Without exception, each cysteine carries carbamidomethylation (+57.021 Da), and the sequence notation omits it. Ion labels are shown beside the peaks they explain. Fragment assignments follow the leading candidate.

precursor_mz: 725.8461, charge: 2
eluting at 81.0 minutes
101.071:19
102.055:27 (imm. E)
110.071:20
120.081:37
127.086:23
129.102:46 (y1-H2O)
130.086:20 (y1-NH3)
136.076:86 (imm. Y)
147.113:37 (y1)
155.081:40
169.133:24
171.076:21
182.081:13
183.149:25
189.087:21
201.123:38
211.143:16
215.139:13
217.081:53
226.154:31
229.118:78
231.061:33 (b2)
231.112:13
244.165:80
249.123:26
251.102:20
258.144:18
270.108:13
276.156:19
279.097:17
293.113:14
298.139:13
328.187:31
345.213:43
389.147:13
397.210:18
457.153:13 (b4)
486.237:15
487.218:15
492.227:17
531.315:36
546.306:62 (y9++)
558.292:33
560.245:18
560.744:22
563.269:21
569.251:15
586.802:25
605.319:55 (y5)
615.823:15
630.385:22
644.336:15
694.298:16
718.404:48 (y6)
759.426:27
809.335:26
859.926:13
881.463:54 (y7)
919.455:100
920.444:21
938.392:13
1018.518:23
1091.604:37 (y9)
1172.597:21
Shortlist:
#1 DDEPLYIGNRMK, 90%
Mods: none
Error: -10.0 ppm
Share of listed intensity explained: 28%
Bonds covered: 7 of 11
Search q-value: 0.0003

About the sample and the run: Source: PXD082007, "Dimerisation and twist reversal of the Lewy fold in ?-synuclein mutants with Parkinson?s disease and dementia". The sample was taken from Homo sapiens. Sample details: material: brain; extract: sarkosyl-insoluble fraction; method: label-free LC-MS/MS, Q Exactive Plus. Protein digestion was performed with trypsin. Acquired with HCD fragmentation.